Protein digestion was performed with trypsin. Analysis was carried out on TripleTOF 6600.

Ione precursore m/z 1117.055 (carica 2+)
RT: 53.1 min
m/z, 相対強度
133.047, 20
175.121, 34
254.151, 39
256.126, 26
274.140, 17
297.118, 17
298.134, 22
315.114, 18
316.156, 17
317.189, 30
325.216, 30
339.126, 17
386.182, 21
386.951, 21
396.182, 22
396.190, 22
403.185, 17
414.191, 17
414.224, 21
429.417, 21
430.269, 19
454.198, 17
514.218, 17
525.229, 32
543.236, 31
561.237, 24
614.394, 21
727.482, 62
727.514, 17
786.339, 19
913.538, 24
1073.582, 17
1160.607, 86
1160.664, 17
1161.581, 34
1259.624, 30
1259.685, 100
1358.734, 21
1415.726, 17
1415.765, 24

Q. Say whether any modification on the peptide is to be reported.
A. Yes. Modification list: carbamidomethylation on C7 and carbamidomethylation on C13.

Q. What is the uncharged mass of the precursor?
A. Result 2232.095 Da; calc: (m/z − 1.00728) × 2.

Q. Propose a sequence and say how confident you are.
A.
1. SSVESAC[Carbamidomethyl]PGVVSC[Carbamidomethyl]ADILAIAAR, probability 0.99

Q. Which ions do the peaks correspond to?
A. 175.121 (y_1), 254.151 (internal PGV), 256.126 (b_3-H2O), 274.140 (b_3), 315.114 (internal C[Carbamidomethyl]PG), 317.189 (y_3), 403.185 (b_4), 430.269 (y_4), 543.236 (b_6-H2O), 561.237 (b_6), 614.394 (y_6), 727.482 (y_7), 913.538 (y_9), 1073.582 (y_10), 1160.607 (y_11), 1259.685 (y_12), 1358.734 (y_13), 1415.765 (y_14)